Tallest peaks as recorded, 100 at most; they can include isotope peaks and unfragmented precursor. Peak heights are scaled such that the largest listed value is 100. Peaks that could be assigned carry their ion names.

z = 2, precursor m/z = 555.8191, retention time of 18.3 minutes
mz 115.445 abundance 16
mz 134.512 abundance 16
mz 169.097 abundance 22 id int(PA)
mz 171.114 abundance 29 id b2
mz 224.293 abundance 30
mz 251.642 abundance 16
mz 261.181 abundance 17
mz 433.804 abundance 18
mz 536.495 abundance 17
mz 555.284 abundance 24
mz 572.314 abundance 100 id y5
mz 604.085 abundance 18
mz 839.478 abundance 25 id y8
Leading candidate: AVTPAVPAQTR (confidence 0.90)
Modified residues: none; Chemical formula: C48H83N15O15; Precursor error: +3.9 ppm; Matched intensity: 51%; Source protein: Uncharacterized protein (SMACR_01977, A0A8S8ZPR4); Protein positions: 343-353; Protein's organism: Sordaria macrospora; Measured neutral mass: 1109.624 Da

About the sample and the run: The origin of the sample is Sordaria macrospora. Sample conditions: genotype: wild type; medium: SWG medium. Enzyme: trypsin. Acquisition details: instrument Q Exactive HF, fragmentation HCD.